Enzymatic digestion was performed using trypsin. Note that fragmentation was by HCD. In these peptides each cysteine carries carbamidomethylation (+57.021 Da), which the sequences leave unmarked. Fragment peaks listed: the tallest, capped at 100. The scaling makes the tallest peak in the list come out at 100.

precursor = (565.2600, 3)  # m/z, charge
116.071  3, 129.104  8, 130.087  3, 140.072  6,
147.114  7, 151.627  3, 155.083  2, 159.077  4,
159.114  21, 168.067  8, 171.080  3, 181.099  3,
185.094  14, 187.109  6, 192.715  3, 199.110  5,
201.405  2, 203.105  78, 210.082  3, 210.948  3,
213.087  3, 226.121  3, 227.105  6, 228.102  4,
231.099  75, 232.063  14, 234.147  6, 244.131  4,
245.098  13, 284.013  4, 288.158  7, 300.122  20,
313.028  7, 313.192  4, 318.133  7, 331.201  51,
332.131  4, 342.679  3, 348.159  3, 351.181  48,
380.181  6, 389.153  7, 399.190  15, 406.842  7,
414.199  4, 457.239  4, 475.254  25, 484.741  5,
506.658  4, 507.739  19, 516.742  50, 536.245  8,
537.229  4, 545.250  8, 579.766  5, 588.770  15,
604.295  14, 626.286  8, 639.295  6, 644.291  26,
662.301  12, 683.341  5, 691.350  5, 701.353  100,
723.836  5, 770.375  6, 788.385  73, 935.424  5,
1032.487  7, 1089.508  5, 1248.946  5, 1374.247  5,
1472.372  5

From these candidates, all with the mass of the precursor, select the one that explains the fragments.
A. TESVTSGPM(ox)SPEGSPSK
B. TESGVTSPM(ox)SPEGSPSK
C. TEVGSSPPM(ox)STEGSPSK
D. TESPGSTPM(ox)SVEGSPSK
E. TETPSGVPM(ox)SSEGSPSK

A
Tally of matched b and y ions: 18 for A, 14 for B, 6 for C, 7 for D and 6 for E.

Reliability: 99%
Annotation: 129.104 (y1-H2O), 130.087 (y1-NH3), 147.114 (y1), 155.083 (internal GP), 159.114 (internal SV-CO), 185.094 (internal SP), 187.109 (internal SV), 199.110 (internal PE-CO), 203.105 (a2), 213.087 (b2-H2O), 227.105 (internal PE), 231.099 (b2), 234.147 (y2), 245.098 (internal PM(ox)), 288.158 (internal SVT), 300.122 (b3-H2O), 313.192 (y3-H2O), 318.133 (b3), 331.201 (y3), 332.131 (internal PM(ox)S), 351.181 (y7 2+), 389.153 (internal SGPM(ox)), 399.190 (b4-H2O), 475.254 (y5), 484.741 (y10-CH4SO 2+), 507.739 (y10-H2O 2+), 516.742 (y10 2+), 536.245 (y11-H2O 2+), 545.250 (y11 2+), 579.766 (y12-H2O 2+), 588.770 (y12 2+), 604.295 (y6), 639.295 (y13 2+), 644.291 (b7-H2O), 662.301 (b7), 683.341 (y7-H2O), 701.353 (y7), 723.836 (y15-NH3 2+), 770.375 (y8-H2O), 788.385 (y8), 935.424 (y9), 1032.487 (y10), 1089.508 (y11)